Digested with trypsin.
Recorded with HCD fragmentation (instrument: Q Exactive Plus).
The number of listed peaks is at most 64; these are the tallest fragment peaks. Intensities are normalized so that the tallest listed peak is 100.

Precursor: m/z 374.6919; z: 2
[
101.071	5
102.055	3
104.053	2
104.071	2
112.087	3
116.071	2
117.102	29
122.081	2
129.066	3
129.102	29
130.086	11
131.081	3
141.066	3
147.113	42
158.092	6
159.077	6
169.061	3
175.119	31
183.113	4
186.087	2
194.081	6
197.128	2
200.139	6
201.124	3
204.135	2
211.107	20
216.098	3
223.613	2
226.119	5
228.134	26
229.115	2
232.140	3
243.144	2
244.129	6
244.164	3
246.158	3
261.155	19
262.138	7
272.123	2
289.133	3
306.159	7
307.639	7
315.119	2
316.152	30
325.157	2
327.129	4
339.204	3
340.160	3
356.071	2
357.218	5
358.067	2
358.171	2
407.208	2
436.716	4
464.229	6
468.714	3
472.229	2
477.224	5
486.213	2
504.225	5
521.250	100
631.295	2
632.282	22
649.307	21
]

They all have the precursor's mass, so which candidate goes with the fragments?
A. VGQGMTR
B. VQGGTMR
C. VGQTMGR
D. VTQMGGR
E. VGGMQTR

VQGGTMR, listed as B. How many b and y ions match? 5 for A, 8 for B, 5 for C, 5 for D and 3 for E.

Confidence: 99%
Fragment ions:
175.12: y1
306.16: y2
407.21: y3
464.23: y4
521.25: y5
649.31: y6
325.16: y6 2+
228.13: b2
158.09: y1-NH3
289.13: y2-NH3
223.61: y4-H2O 2+
504.23: y5-NH3
631.30: y6-H2O
632.28: y6-NH3
316.15: y6-H2O 2+
211.11: b2-NH3
200.14: a2
131.08: internal GT-CO
141.07: internal GT-H2O
159.08: internal GT
186.09: internal QG
216.10: internal GGT
101.07: Imm-Q
104.05: Imm-M
112.09: Imm-R-NH3